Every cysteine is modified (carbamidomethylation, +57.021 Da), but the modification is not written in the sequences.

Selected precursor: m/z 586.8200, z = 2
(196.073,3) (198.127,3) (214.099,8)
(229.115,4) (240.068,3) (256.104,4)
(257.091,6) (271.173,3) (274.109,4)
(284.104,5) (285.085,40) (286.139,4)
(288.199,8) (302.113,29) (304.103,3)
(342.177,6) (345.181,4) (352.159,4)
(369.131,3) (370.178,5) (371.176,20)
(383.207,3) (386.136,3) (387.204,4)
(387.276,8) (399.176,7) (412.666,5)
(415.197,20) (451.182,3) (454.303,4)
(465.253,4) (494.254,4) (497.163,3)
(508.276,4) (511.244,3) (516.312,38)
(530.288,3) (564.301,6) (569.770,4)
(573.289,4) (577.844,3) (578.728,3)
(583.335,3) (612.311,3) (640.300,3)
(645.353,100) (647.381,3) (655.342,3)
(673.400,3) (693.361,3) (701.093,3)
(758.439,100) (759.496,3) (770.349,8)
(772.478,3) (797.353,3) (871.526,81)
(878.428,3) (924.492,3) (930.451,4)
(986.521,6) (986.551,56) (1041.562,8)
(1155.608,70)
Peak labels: 271.173 -> y2-17; 284.104 -> b2-18; 288.199 -> y2; 302.113 -> b2; 387.204 -> a3; 387.276 -> y3; 415.197 -> b3; 516.312 -> y4; 645.353 -> y5; 758.439 -> y6; 871.526 -> y7; 986.551 -> y8
Best candidate: WDILEEVIR (prob. 99%)
Modified residues: none | Explained intensity: 58% | Cleavages seen: 7 of 8 | Source protein: DNA-directed RNA polymerase subunit beta' (rpoC, Q9AAU1) | Organism: Caulobacter vibrioides | Neutral mass: 1171.625 Da

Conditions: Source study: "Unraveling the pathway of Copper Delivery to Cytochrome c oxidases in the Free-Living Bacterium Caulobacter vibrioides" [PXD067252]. The sample was prepared from Caulobacter vibrioides NA1000. Experimental condition: strain: NA1000; material: whole cells. The proteins underwent trypsin digestion. The spectra were recorded on timsTOF Pro.